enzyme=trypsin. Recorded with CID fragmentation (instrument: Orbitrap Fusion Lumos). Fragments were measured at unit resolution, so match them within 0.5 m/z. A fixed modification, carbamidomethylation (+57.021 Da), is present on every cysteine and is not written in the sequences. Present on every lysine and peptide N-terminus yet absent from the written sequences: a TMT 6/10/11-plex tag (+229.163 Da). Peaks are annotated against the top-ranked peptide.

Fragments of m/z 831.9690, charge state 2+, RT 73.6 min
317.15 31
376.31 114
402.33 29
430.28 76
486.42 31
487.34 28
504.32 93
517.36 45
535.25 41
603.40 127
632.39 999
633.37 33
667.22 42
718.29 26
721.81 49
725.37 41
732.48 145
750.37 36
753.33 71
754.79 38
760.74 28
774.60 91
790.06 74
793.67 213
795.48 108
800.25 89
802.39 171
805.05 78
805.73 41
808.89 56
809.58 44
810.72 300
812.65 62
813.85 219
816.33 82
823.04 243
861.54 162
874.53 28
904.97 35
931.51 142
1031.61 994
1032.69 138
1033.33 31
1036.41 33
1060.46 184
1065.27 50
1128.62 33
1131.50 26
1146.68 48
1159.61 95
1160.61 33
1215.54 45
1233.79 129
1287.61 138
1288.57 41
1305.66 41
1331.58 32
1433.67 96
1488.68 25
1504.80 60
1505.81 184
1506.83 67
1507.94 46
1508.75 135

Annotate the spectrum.
- 376.31: y_1
- 504.32: y_2
- 603.40: y_3
- 732.48: y_4
- 861.54: y_5
- 1031.61: y_7
- 1146.68: y_8
- 1233.79: y_9
- 317.15: b_1
- 430.28: b_2
- 517.36: b_3
- 632.39: b_4
- 802.39: b_6
- 931.51: b_7
- 1060.46: b_8
- 1159.61: b_9
- 1287.61: b_10
- 486.42: y_2-H2O
- 1128.62: y_8-H2O
- 402.33: a_2
- 823.04: precursor-H2O²⁺
- 633.37: b_4+i
- 1032.69: y_7+i
- 1160.61: b_9+i
- 1288.57: b_10+i

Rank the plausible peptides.
  SLSDGLEEVQK | 0.99

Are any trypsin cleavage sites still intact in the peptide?
No, none.